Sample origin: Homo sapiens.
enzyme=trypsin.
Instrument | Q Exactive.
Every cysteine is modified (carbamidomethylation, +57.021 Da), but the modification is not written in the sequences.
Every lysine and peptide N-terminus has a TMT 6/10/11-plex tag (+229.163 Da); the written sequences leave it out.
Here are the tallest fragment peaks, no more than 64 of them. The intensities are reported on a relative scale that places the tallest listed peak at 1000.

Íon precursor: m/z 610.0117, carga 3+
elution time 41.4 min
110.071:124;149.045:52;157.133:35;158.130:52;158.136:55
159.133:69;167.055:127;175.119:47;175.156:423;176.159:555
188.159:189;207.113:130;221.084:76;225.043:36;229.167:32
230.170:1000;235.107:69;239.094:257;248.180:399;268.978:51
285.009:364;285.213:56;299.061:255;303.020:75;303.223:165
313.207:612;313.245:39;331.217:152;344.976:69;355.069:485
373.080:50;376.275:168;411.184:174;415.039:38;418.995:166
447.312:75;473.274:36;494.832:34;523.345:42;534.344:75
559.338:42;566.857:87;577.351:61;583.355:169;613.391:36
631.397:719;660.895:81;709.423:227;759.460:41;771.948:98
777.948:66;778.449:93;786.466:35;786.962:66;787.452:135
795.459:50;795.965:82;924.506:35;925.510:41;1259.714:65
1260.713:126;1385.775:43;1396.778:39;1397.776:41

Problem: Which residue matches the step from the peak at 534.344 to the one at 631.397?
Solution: A residue mass of 97.053, that of proline (P), matches the observed gap of 97.053.

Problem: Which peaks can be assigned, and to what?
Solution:
mz,ion
376.28,y1 +K
447.31,y2 +A
534.34,y3 +S
631.40,y4 +P
494.83,y5(2+) +K
523.35,y6(2+) +G
566.86,y7(2+) +S
660.90,y9(2+) +TS
709.42,y10(2+) +P
411.18,b1 +T(+79.97)
613.39,y4-H2O
577.35,parent-H3PO4(3+)
230.17,intact tag

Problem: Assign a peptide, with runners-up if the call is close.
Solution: T(+79.97)PTSSGKPSAK, 99%

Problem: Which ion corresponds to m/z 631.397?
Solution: The peak at m/z 631.397 comes from y4, that is, the last 4 residues (PSAK), charge 1+.